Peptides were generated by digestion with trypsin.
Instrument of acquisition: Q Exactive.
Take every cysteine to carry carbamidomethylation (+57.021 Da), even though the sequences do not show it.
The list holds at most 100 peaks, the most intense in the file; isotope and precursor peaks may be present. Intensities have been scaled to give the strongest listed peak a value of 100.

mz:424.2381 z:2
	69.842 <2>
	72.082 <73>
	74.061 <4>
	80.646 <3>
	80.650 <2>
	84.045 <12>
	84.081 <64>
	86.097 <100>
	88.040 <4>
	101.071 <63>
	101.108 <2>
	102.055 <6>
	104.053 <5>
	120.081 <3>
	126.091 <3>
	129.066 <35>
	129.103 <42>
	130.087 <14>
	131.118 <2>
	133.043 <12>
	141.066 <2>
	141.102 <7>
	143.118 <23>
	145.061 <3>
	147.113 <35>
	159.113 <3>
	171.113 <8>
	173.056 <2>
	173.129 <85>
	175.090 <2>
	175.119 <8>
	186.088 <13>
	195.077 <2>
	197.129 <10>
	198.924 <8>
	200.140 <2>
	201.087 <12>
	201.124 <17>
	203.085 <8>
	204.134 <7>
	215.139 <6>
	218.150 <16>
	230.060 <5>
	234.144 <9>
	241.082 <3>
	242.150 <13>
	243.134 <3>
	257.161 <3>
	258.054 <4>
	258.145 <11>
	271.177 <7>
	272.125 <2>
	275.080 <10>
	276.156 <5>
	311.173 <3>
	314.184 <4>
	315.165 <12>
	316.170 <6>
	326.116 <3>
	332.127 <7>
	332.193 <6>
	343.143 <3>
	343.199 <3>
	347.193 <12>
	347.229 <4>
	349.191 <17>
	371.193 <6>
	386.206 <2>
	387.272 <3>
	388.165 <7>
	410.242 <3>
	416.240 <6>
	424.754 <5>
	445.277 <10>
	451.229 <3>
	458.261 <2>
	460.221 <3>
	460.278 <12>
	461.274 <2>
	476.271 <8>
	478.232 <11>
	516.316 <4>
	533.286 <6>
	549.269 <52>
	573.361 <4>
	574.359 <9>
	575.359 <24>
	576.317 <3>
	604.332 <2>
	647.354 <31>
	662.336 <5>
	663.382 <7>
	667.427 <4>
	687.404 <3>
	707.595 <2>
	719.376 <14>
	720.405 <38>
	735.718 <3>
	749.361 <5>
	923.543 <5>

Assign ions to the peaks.
72.082 imm. V | 74.061 a_1 | 84.045 imm. Q-17 | 84.081 imm. K-17 | 86.097 imm. L/I | 101.071 imm. Q | 101.108 imm. K | 104.053 imm. M | 129.103 y_1-18 | 130.087 y_1-17 | 147.113 y_1 | 173.129 a_2 | 201.124 b_2 | 204.134 y_2 | 314.184 y_3-18 | 315.165 y_3-17 | 316.170 internal AML | 332.193 y_3 | 445.277 y_4 | 576.317 y_5 | 647.354 y_6

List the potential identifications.
TVAMLQGK (high, 99%)